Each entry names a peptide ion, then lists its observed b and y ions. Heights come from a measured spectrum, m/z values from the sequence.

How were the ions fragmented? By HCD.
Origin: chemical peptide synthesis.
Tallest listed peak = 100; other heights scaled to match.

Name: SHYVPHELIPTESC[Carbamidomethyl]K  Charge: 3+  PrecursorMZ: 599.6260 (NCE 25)
147.113 = 3 "y(1)"; 225.098 = 26 "b(2)"; 307.143 = 2 "y(2)"; 361.163 = 28 "y(6)^2"; 388.162 = 5 "b(3)"; 394.175 = 5 "y(3)"; 425.696 = 55 "b(7)^2"; 482.238 = 87 "b(8)^2"; 487.230 = 5 "b(4)"; 523.218 = 2 "y(4)"
538.780 = 52 "b(9)^2"; 584.283 = 2 "b(5)"; 607.298 = 3 "y(10)^2"; 624.266 = 3 "y(5)"; 655.824 = 24 "y(11)^2"; 702.351 = 2 "b(12)^2"; 705.358 = 5 "y(12)^2"; 721.319 = 100 "y(6)"; 786.890 = 27 "y(13)^2"; 834.403 = 14 "y(7)"
947.487 = 12 "y(8)"; 963.468 = 5 "b(8)"; 1076.529 = 15 "y(9)"

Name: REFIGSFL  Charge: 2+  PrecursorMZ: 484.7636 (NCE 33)
132.102 = 53 "y(1)"; 273.655 = 1 "b(4)^2"; 279.170 = 29 "y(2)"; 286.151 = 4 "b(2)"; 302.166 = 1 "b(5)^2"; 433.219 = 21 "b(3)"; 546.303 = 20 "b(4)"; 603.325 = 33 "b(5)"; 690.357 = 100 "b(6)"; 837.425 = 43 "b(7)"

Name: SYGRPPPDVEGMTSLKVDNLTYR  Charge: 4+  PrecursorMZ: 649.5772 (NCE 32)
175.119 = 14 "y(1)"; 251.103 = 14 "b(2)"; 281.143 = 14 "b(5)^2"; 329.669 = 9 "b(6)^2"; 338.182 = 5 "y(2)"; 435.709 = 5 "b(8)^2"; 439.230 = 17 "y(3)"; 464.225 = 34 "b(4)"; 485.243 = 16 "b(9)^2"; 504.777 = 14 "y(8)^2"
549.764 = 7 "b(10)^2"; 561.319 = 5 "y(9)^2"; 604.835 = 14 "y(10)^2"; 655.359 = 34 "y(11)^2"; 666.357 = 29 "y(5)"; 720.879 = 22 "y(12)^2"; 749.390 = 86 "y(13)^2"; 781.384 = 48 "y(6)"; 782.402 = 59 "y(21)^3"; 813.911 = 40 "y(14)^2"
836.757 = 12 "y(22)^3"; 863.446 = 14 "y(15)^2"; 870.410 = 100 "b(8)"; 880.452 = 67 "y(7)"; 920.959 = 12 "y(16)^2"; 969.479 = 36 "b(9)"; 1008.547 = 47 "y(8)"; 1018.012 = 7 "y(18)^2"; 1066.538 = 7 "y(19)^2"; 1121.631 = 16 "y(9)"
1208.663 = 7 "y(10)"; 1309.711 = 9 "y(11)"

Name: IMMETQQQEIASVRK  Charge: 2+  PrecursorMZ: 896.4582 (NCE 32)
147.113 = 7 "y(1)"; 245.132 = 100 "b(2)"; 303.214 = 32 "y(2)"; 376.172 = 11 "b(3)"; 402.282 = 17 "y(3)"; 489.314 = 56 "y(4)"; 505.215 = 17 "b(4)"; 560.352 = 75 "y(5)"; 593.831 = 7 "y(10)^2"; 606.263 = 9 "b(5)"
644.354 = 36 "y(11)^2"; 673.436 = 48 "y(6)"; 708.876 = 22 "y(12)^2"; 734.321 = 10 "b(6)"; 774.396 = 77 "y(13)^2"; 802.478 = 55 "y(7)"; 839.916 = 49 "y(14)^2"; 862.380 = 10 "b(7)"; 930.537 = 72 "y(8)"; 990.438 = 5 "b(8)"
1058.595 = 85 "y(9)"; 1119.481 = 8 "b(9)"; 1186.654 = 56 "y(10)"; 1287.702 = 73 "y(11)"; 1416.744 = 39 "y(12)"; 1547.785 = 42 "y(13)"; 1678.825 = 4 "y(14)"

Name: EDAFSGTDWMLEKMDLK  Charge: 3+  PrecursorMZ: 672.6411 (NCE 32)
147.113 = 44 "y(1)"; 245.077 = 45 "b(2)"; 260.197 = 93 "y(2)"; 316.114 = 25 "b(3)"; 375.224 = 13 "y(3)"; 506.264 = 15 "y(4)"; 597.307 = 20 "y(9)^2"; 634.359 = 23 "y(5)"; 654.820 = 17 "y(10)^2"; 705.344 = 12 "y(11)^2"
733.855 = 43 "y(12)^2"; 763.402 = 24 "y(6)"; 777.371 = 100 "y(13)^2"; 850.905 = 24 "y(14)^2"; 876.486 = 40 "y(7)"; 886.423 = 10 "y(15)^2"; 935.405 = 4 "b(16)^2"; 1007.526 = 46 "y(8)"; 1193.606 = 18 "y(9)"; 1308.633 = 8 "y(10)"

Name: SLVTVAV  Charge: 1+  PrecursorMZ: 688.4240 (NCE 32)
189.123 = 18 "y(2)"; 201.123 = 100 "b(2)"; 288.192 = 4 "y(3)"; 300.192 = 40 "b(3)"; 389.239 = 4 "y(4)"; 401.239 = 43 "b(4)"; 500.308 = 9 "b(5)"; 571.345 = 5 "b(6)"

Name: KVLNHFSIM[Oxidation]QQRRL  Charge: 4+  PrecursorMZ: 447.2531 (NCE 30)
132.102 = 9 "y(1)"; 228.171 = 3 "b(2)"; 288.203 = 3 "y(2)"; 296.682 = 15 "b(5)^2"; 341.255 = 2 "b(3)"; 370.216 = 4 "b(6)^2"; 398.885 = 7 "y(9)^3"; 413.732 = 2 "b(7)^2"; 424.232 = 5 "y(6)^2"; 444.572 = 28 "y(10)^3"
455.298 = 4 "b(4)"; 480.774 = 12 "y(7)^2"; 482.586 = 24 "y(11)^3"; 520.281 = 41 "y(12)^3"; 524.290 = 100 "y(8)^2"; 553.303 = 78 "y(13)^3"; 592.357 = 20 "b(5)"; 597.824 = 77 "y(9)^2"; 666.354 = 12 "y(10)^2"; 723.375 = 17 "y(11)^2"

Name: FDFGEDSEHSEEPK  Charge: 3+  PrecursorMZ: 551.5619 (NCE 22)
244.166 = 9 "y(2)"; 263.103 = 44 "b(2)"; 410.171 = 4 "b(3)"; 471.712 = 3 "y(8)^2"; 529.225 = 6 "y(9)^2"; 589.283 = 2 "y(5)"; 593.747 = 6 "y(10)^2"; 622.257 = 40 "y(11)^2"; 695.792 = 100 "y(12)^2"; 705.260 = 2 "b(12)^2"
753.305 = 29 "y(13)^2"

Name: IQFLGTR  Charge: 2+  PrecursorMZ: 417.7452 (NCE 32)
175.119 = 8 "y(1)"; 223.640 = 1 "y(4)^2"; 242.150 = 19 "b(2)"; 276.167 = 1 "y(2)"; 333.188 = 19 "y(3)"; 389.218 = 3 "b(3)"; 446.272 = 22 "y(4)"; 593.341 = 100 "y(5)"; 721.399 = 25 "y(6)"

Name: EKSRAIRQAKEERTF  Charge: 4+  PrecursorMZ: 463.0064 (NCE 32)
166.086 = 18 "y(1)"; 267.134 = 5 "y(2)"; 341.164 = 2 "y(5)^2"; 390.235 = 5 "b(10)^3"; 405.211 = 10 "y(6)^2"; 421.254 = 20 "b(7)^2"; 423.235 = 20 "y(3)"; 433.249 = 18 "b(11)^3"; 450.249 = 20 "y(11)^3"; 485.283 = 2 "b(8)^2"
502.283 = 5 "y(12)^3"; 520.802 = 18 "b(9)^2"; 528.297 = 10 "b(13)^3"; 531.294 = 100 "y(13)^3"; 552.278 = 55 "y(4)"; 561.980 = 27 "b(14)^3"; 573.992 = 55 "y(14)^3"; 584.849 = 20 "b(10)^2"; 674.870 = 5 "y(11)^2"; 681.320 = 58 "y(5)"

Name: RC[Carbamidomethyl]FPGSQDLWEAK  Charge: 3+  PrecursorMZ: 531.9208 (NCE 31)
147.113 = 20 "y(1)"; 159.073 = 2 "b(2)^2"; 218.150 = 34 "y(2)"; 232.607 = 4 "b(3)^2"; 267.140 = 3 "y(4)^2"; 281.134 = 7 "b(4)^2"; 309.644 = 7 "b(5)^2"; 317.139 = 17 "b(2)"; 323.682 = 3 "y(5)^2"; 347.193 = 17 "y(3)"
353.160 = 12 "b(6)^2"; 445.224 = 3 "y(7)^2"; 464.207 = 100 "b(3)"; 474.703 = 3 "b(8)^2"; 517.251 = 2 "y(9)^2"; 533.272 = 48 "y(4)"; 561.260 = 2 "b(4)"; 565.777 = 5 "y(10)^2"; 618.282 = 63 "b(5)"; 624.285 = 3 "b(10)^2"
646.356 = 28 "y(5)"; 705.314 = 23 "b(6)"; 761.383 = 53 "y(6)"; 833.372 = 3 "b(7)"; 889.441 = 10 "y(7)"; 948.399 = 17 "b(8)"; 976.473 = 6 "y(8)"; 1033.495 = 4 "y(9)"; 1061.483 = 3 "b(9)"

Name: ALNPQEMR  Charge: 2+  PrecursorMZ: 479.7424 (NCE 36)
175.119 = 28 "y(1)"; 185.128 = 31 "b(2)"; 306.159 = 25 "y(2)"; 330.660 = 27 "y(5)^2"; 435.202 = 14 "y(3)"; 563.261 = 17 "y(4)"; 660.313 = 100 "y(5)"; 774.356 = 40 "y(6)"

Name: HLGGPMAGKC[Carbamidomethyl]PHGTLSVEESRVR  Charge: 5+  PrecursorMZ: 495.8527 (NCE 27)
175.119 = 3 "y(1)"; 231.627 = 26 "b(5)^2"; 251.150 = 15 "b(2)"; 259.164 = 24 "y(4)^2"; 323.685 = 5 "y(5)^2"; 332.665 = 2 "b(7)^2"; 365.193 = 72 "b(4)"; 415.199 = 8 "b(12)^3"; 434.206 = 6 "b(13)^3"; 437.741 = 2 "y(7)^2"
457.244 = 7 "y(12)^3"; 462.246 = 9 "b(5)"; 467.889 = 4 "b(14)^3"; 481.257 = 9 "y(8)^2"; 489.595 = 2 "y(13)^3"; 505.239 = 3 "b(10)^2"; 537.799 = 12 "y(9)^2"; 542.939 = 14 "y(14)^3"; 585.637 = 7 "y(15)^3"; 588.323 = 15 "y(10)^2"
593.286 = 34 "b(6)"; 604.644 = 63 "y(16)^3"; 610.631 = 3 "b(18)^3"; 616.833 = 48 "y(11)^2"; 628.323 = 100 "y(17)^3"; 653.645 = 2 "b(19)^3"; 664.324 = 4 "b(7)"; 672.003 = 20 "y(18)^3"; 685.363 = 8 "y(12)^2"; 704.354 = 2 "y(19)^3"
721.345 = 3 "b(8)"; 733.889 = 39 "y(13)^2"; 742.369 = 3 "y(21)^3"; 801.387 = 3 "b(16)^2"; 813.904 = 19 "y(14)^2"; 915.443 = 4 "b(18)^2"

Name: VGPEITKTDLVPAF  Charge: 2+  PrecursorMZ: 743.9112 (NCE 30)
166.086 = 3 "y(1)"; 237.123 = 9 "y(2)"; 334.176 = 100 "y(3)"; 383.193 = 4 "b(4)"; 433.245 = 2 "y(4)"; 471.251 = 2 "b(9)^2"; 496.277 = 4 "b(5)"; 597.324 = 3 "b(6)"; 725.419 = 3 "b(7)"; 826.467 = 2 "b(8)"
941.494 = 4 "b(9)"; 991.546 = 2 "y(9)"; 1054.578 = 11 "b(10)"; 1153.646 = 31 "b(11)"